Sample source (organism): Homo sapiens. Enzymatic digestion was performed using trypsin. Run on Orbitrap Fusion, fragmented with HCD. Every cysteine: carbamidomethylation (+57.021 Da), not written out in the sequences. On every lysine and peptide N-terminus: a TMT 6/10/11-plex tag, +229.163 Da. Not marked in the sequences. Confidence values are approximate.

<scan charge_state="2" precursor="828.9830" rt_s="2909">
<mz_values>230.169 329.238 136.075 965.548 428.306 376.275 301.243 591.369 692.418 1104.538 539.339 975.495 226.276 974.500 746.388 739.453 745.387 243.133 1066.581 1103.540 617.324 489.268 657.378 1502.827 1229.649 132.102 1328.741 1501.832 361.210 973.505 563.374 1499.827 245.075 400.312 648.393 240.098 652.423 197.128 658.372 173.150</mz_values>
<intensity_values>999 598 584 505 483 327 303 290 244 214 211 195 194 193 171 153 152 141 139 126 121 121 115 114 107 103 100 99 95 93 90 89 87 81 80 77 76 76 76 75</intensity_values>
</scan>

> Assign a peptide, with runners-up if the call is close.
VVYTPESLYK
P(correct): 99%

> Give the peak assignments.
136.075,imm Y
230.169,cleaved tag
301.243,a1
329.238,b1
376.275,y1
400.312,a2
428.306,b2
539.339,y2
563.374,a3
591.369,b3
652.423,y3
692.418,b4
739.453,y4
965.548,y6
1229.649,y8

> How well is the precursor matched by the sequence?
Taking 828.9843 as the calculated m/z, the error equals -1.5 ppm.

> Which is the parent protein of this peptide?
Schlafen family member 5 (SLFN5, Q08AF3), residues 385 to 394.

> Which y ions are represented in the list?
y1, y2, y3, y4, y6 and y8.

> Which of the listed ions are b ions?
b1, b2, b3 and b4.